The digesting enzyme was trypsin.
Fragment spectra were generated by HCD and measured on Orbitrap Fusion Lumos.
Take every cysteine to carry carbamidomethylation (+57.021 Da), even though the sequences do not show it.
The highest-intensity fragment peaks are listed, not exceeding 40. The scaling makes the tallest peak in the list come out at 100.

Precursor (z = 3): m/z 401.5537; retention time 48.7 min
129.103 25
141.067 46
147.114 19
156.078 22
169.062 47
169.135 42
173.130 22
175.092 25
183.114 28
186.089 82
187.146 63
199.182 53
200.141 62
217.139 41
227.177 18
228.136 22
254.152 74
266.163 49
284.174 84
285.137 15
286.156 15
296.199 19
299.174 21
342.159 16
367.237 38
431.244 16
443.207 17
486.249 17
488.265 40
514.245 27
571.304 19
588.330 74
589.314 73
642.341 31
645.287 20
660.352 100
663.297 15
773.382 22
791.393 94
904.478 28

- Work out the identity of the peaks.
  129.103 -> y1-H2O, 147.114 -> y1, 169.062 -> b2-NH3, 186.089 -> b2, 199.182 -> int II-CO, 200.141 -> int NI-CO, 227.177 -> int II, 228.136 -> int NI, 266.163 -> y2-H2O, 284.174 -> y2, 285.137 -> int FH, 286.156 -> y5-H2O^2, 299.174 -> b3, 342.159 -> int GFH, 431.244 -> y3, 443.207 -> int TGFH, 488.265 -> y4, 571.304 -> y5-H2O, 589.314 -> y5, 642.341 -> y6-H2O, 660.352 -> y6, 773.382 -> y7-H2O, 791.393 -> y7, 904.478 -> y8

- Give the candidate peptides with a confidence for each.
  ANIIMATGFHK (prob. 0.99)

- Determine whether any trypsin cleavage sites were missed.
  None were missed.

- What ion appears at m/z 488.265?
  The peak at m/z 488.265 is assigned to y4, which represents the last 4 residues (GFHK), charge 1+.

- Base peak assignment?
  Identity of m/z 660.352: y6 - the last 6 residues (ATGFHK), charge 1+.